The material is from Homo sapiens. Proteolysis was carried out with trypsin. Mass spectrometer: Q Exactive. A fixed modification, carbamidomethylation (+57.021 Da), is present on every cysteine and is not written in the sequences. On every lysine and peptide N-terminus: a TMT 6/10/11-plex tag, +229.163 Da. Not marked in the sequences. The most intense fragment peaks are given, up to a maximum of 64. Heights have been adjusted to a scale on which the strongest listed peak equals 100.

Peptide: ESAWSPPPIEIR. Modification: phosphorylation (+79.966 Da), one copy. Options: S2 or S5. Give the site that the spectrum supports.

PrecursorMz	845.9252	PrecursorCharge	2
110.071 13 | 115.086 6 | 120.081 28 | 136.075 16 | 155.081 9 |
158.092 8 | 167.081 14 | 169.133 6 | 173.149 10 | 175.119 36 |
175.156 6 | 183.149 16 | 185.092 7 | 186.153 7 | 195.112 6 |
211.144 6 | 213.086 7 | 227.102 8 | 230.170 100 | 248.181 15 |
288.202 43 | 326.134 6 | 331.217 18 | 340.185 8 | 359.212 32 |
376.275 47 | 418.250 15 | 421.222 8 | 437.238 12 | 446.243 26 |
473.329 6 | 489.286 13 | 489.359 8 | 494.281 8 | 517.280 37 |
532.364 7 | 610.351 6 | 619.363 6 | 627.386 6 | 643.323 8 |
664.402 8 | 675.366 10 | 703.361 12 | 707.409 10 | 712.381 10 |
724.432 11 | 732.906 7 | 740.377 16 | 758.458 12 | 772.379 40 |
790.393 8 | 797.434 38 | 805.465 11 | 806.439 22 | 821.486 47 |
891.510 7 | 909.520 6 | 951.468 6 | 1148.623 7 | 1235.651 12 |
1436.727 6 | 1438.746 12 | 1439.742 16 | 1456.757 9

Modification at S5 explains b3 at 517.280 and b4 at 703.361; modification at S2 does not. ESAWS[Phospho]PPPIEIR, modified at S5.

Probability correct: 0.99
Peak annotations:
- y1-17, 158.092
- y1, 175.119
- intact tag, 230.170
- y2, 288.202
- a1, 331.217
- int PIE, 340.185
- b1, 359.212
- a2, 418.250
- int PPIE, 437.238
- b2, 446.243
- a3, 489.286
- b3, 517.280
- y5-17, 610.351
- y5, 627.386
- a4, 675.366
- b4, 703.361
- y6-17, 707.409
- y6, 724.432
- b5-98, 772.379
- y7, 821.486